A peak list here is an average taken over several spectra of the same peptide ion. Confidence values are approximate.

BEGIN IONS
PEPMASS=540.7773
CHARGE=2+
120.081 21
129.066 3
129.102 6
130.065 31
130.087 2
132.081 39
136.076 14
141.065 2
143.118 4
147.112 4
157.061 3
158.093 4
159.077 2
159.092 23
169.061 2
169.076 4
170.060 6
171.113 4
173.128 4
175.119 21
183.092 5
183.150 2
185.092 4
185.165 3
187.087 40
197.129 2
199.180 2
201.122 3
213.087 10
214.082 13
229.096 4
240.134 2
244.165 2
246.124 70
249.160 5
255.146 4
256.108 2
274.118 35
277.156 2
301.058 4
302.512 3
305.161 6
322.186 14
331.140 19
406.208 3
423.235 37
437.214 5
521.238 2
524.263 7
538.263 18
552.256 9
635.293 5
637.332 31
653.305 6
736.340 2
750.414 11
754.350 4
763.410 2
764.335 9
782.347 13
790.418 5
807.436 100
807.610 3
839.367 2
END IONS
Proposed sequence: SWGLVDTFR
Conf.: firm, 99%
Mods: none
Theoretical neutral mass: 1079.5400 Da
Bonds covered: 7 of 8
Protein match: Exodeoxyribonuclease III (xthA, P09030)
Protein positions: 192-200
Taxon: Escherichia coli
Stretches of unproven order: S1-W2
Annotated peaks: 120.08 [imm. F], 143.12 [int(GL-CO)], 158.09 [y1-NH3], 159.09 [imm. W], 171.11 [int(GL)], 175.12 [y1], 246.12 [a2], 256.11 [b2-H2O], 274.12 [b2], 305.16 [y2-NH3], 322.19 [y2], 331.14 [b3], 406.21 [y3-NH3], 423.24 [y3], 521.24 [y4-NH3], 538.26 [y4], 637.33 [y5], 750.41 [y6], 807.44 [y7]

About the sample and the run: The sample originates from Escherichia coli. The experiment used HCD for fragmentation.